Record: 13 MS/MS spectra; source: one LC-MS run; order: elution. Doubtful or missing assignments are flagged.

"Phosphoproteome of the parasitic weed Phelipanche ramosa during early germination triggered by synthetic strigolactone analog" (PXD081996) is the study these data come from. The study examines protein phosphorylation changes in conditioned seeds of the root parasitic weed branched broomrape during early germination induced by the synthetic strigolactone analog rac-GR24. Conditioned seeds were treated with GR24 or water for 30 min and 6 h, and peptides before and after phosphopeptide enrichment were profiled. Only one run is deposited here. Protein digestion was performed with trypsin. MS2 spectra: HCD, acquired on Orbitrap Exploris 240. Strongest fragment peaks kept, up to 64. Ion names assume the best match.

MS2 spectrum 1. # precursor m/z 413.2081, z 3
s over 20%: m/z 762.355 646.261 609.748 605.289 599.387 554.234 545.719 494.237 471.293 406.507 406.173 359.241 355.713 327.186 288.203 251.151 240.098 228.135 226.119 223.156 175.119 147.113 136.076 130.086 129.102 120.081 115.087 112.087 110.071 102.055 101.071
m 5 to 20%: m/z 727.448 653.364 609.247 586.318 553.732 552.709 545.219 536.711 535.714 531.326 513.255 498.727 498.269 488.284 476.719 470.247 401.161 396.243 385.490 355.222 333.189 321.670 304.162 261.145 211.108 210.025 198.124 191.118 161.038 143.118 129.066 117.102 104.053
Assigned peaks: 175.12 is y1+, 333.19 is y3+, 470.25 is y4+, 762.36 is y6+, 494.24 is y8++, 251.15 is b2+, 223.16 is a2+, 101.07 is immonium Q, 102.06 is immonium E, 110.07 is immonium H, 112.09 is immonium R-NH3, 136.08 is immonium Y
Suggested sequence: HLPQYEHGTR
Certainty: 80%
Alternative assignments: something unlisted - 20%

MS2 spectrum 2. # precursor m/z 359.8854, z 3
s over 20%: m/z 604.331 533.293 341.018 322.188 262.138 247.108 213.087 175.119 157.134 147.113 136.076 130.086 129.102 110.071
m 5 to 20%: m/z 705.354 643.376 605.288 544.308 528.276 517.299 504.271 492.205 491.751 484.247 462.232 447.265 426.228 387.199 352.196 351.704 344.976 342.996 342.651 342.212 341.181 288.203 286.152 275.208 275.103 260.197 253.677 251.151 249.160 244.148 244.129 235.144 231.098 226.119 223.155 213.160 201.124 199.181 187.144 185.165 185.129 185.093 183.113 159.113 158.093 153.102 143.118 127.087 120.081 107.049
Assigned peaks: 147.11 is y1+, 275.21 is y2+, 244.15 is y4++, 544.31 is y5+, 643.38 is y6+, 447.27 is y8++, 185.13 is b2+, 322.19 is b3+, 129.10 is y1-H2O+, 130.09 is y1-NH3+, 235.14 is y4-H2O++, 157.13 is a2+, 341.18 is int(PDK), 110.07 is immonium H
Suggested sequence: ALHIVGPDKK
Certainty: 99%

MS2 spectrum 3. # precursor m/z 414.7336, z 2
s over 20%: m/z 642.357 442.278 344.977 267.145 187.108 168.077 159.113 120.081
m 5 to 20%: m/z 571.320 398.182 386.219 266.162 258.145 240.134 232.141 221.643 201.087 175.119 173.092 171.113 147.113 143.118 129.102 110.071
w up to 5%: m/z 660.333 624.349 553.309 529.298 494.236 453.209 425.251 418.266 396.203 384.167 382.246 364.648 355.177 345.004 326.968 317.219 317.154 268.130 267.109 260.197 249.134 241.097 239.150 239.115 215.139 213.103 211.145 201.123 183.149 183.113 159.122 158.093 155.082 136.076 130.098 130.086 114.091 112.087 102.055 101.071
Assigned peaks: 175.12 is y1+, 232.14 is y2+, 442.28 is y4+, 221.64 is y4++, 571.32 is y5+, 642.36 is y6+, 187.11 is b2+, 258.15 is b3+, 158.09 is y1-NH3+, 425.25 is y4-NH3+, 553.31 is y5-H2O+, 624.35 is y6-H2O+, 240.13 is b3-H2O+, 159.11 is a2+, 143.12 is int(VA-CO), 171.11 is int(VA), 173.09 is int(AE-CO), 183.15 is int(PI-CO), 201.09 is int(AE), 211.15 is int(PI), 102.06 is immonium E, 112.09 is immonium R-NH3
Suggested sequence: SVAEPIGR
Certainty: 95%

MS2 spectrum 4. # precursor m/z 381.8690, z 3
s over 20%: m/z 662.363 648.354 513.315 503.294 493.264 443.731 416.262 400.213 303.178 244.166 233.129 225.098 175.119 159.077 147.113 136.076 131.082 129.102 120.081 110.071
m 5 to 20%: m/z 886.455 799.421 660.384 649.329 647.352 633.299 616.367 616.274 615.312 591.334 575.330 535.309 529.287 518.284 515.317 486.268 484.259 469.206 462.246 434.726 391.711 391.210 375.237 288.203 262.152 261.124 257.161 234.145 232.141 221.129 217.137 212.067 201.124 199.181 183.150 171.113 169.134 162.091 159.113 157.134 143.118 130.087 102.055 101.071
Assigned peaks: 175.12 is y1+, 462.25 is y3+, 575.33 is y4+, 662.36 is y5+, 799.42 is y6+, 400.21 is y6++, 886.46 is y7+, 443.73 is y7++, 493.26 is y8++, 159.08 is b2+, 391.21 is y6-H2O++, 434.73 is y7-H2O++, 484.26 is y8-H2O++, 131.08 is a2+, 110.07 is immonium H
Suggested sequence: SAVSHSITWR
Certainty: 99%

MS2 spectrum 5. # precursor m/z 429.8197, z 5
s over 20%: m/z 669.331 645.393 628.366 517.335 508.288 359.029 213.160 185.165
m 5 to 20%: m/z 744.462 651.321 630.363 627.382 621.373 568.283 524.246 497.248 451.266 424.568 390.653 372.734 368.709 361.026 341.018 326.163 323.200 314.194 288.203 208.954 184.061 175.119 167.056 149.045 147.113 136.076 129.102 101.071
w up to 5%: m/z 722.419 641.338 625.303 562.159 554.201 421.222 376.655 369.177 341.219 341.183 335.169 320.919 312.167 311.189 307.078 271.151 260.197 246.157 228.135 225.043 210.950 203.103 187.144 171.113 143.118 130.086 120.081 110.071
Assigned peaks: none made
Suggested sequence: no reliable match

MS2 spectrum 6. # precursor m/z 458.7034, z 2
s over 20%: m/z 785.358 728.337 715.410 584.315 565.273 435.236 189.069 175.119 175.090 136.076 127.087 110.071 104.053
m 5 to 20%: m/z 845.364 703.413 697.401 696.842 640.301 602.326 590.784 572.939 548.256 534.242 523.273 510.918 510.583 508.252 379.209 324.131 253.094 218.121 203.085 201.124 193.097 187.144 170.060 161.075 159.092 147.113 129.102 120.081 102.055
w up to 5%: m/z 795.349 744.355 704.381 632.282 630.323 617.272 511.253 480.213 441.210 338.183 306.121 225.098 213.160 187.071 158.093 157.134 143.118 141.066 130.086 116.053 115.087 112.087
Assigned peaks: 175.12 is y1+, 379.21 is y3+, 508.25 is y4+, 565.27 is y5+, 728.34 is y6+, 785.36 is y7+, 189.07 is b2+, 158.09 is y1-NH3+, 161.08 is a2+, 187.07 is int(GE), 102.06 is immonium E, 104.05 is immonium M, 112.09 is immonium R-NH3, 120.08 is immonium F, 136.08 is immonium Y
Suggested sequence: MGYGEGFR
Certainty: 99%

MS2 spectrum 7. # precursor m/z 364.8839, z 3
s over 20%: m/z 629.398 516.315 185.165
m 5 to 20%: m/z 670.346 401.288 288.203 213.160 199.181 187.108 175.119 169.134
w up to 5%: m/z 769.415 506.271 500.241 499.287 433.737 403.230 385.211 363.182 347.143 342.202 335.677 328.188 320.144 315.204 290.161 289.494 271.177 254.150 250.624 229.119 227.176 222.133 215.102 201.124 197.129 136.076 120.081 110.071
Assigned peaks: 175.12 is y1+, 363.18 is y3+, 500.24 is y4+, 250.62 is y4++, 670.35 is y6+, 335.68 is y6++, 769.42 is y7+, 385.21 is y7++, 433.74 is y8++, 289.49 is y8+++, 227.18 is b2+, 199.18 is a2+, 110.07 is immonium H
Suggested sequence: ILPVGIHMGR
Certainty: 90%

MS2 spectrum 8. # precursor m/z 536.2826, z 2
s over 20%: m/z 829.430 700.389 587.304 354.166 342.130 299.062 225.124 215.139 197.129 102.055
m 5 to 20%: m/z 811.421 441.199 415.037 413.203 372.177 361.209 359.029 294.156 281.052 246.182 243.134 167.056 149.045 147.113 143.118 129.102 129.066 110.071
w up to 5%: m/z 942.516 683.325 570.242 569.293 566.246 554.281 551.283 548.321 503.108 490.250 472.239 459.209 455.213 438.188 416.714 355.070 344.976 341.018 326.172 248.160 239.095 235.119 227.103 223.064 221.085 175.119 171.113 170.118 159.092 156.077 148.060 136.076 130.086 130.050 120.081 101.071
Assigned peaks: 147.11 is y1+, 246.18 is y2+, 361.21 is y3+, 490.25 is y4+, 587.30 is y5+, 294.16 is y5++, 700.39 is y6+, 829.43 is y7+, 942.52 is y8+, 243.13 is b2+, 372.18 is b3+, 129.10 is y1-H2O+, 130.09 is y1-NH3+, 472.24 is y4-H2O+, 569.29 is y5-H2O+, 811.42 is y7-H2O+, 225.12 is b2-H2O+, 354.17 is b3-H2O+, 102.06 is a1+, 215.14 is a2+, 227.10 is int(PE), 342.13 is int(PED), 441.20 is int(PEDV), 455.21 is int(LPED)
Suggested sequence: EIELPEDVK
Certainty: 99%

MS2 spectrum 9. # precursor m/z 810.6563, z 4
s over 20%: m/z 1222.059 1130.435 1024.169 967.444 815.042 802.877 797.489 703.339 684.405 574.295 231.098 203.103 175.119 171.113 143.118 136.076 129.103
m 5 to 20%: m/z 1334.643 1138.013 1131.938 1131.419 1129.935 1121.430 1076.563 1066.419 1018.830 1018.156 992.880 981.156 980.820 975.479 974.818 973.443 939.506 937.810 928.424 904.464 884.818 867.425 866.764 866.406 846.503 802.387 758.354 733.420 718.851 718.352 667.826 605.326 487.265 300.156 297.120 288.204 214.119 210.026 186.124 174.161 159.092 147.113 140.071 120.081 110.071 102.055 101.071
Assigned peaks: none made
Suggested sequence: unidentified

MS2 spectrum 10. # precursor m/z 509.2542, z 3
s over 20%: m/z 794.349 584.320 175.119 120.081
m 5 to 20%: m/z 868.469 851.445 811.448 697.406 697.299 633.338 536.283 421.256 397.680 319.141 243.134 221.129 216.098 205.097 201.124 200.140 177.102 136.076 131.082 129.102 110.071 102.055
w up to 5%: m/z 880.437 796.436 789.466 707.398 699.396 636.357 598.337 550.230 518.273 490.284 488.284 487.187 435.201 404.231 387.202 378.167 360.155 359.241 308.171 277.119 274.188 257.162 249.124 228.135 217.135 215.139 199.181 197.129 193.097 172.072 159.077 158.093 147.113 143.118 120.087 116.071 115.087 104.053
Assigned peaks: 175.12 is y1+, 435.20 is y3+, 550.23 is y4+, 697.30 is y5+, 794.35 is y6+, 397.68 is y6++, 308.17 is b3+, 421.26 is b4+, 536.28 is b5+, 633.34 is b6+, 158.09 is y1-NH3+, 518.27 is b5-H2O+, 811.45 is b8-H2O+, 143.12 is a2+, 197.13 is int(PV), 360.16 is int(PFD), 102.06 is immonium E, 104.05 is immonium M, 110.07 is immonium H, 120.08 is immonium F
Suggested sequence: AVHLDPVPFDMER
Certainty: 99%

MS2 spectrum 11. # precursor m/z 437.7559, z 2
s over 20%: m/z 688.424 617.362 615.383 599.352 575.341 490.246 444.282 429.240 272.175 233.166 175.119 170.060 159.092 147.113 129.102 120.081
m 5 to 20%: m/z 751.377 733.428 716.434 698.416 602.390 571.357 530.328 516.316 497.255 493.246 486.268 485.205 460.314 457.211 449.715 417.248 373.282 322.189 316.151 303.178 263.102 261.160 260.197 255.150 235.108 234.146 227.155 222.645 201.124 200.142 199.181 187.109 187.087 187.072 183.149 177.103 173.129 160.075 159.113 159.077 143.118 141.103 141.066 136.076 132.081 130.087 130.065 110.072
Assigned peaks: 147.11 is y1+, 260.20 is y2+, 373.28 is y3+, 460.31 is y4+, 575.34 is y5+, 688.42 is y6+, 129.10 is y1-H2O+, 130.09 is y1-NH3+, 272.18 is a2+, 429.24 is parent-NH3++, 316.15 is int(IDS), 159.09 is immonium W
Suggested sequence: WIDSLLK
Certainty: 50%
Alternative assignments: WIDSIIK - 50%
These differ only by I and L, which have the same mass.

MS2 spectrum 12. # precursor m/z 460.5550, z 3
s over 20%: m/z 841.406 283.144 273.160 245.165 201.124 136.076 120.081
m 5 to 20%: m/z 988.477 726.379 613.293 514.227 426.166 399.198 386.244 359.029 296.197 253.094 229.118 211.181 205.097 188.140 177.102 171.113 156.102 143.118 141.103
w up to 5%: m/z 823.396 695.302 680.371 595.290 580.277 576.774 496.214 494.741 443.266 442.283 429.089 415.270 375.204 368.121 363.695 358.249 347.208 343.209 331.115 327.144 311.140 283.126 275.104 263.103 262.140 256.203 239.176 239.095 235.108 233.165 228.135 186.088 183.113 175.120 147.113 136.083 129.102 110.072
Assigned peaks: 147.11 is y1+, 262.14 is y2+, 399.20 is y3+, 514.23 is y4+, 613.29 is y5+, 726.38 is y6+, 363.70 is y6++, 841.41 is y7+, 988.48 is y8+, 494.74 is y8++, 229.12 is b2+, 129.10 is y1-H2O+, 496.21 is y4-H2O+, 595.29 is y5-H2O+, 823.40 is y7-H2O+, 201.12 is a2+, 235.11 is int(FD-CO), 253.09 is int(DH), 263.10 is int(FD), 283.14 is int(YF-CO), 311.14 is int(YF), 368.12 is int(DHD), 426.17 is int(YFD), 110.07 is immonium H, 120.08 is immonium F, 136.08 is immonium Y
Suggested sequence: DIYFDLVDHDK
Certainty: 99%

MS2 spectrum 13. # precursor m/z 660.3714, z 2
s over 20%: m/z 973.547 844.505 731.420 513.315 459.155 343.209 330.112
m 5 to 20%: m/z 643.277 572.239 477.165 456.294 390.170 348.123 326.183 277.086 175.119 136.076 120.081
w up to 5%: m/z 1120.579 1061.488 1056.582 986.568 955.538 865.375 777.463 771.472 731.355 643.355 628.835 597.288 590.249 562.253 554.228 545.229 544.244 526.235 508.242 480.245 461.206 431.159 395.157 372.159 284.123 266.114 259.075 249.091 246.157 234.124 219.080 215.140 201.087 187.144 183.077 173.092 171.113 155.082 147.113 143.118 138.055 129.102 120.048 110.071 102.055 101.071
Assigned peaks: 175.12 is y1+, 246.16 is y2+, 771.47 is y7+, 986.57 is y10+, 171.11 is b2+, 1056.58 is b11-H2O+, 143.12 is a2+, 102.06 is immonium E, 136.08 is immonium Y
Suggested sequence: LGYGSAAVELLAR
Certainty: 35%
Alternative assignments: something unlisted - 65%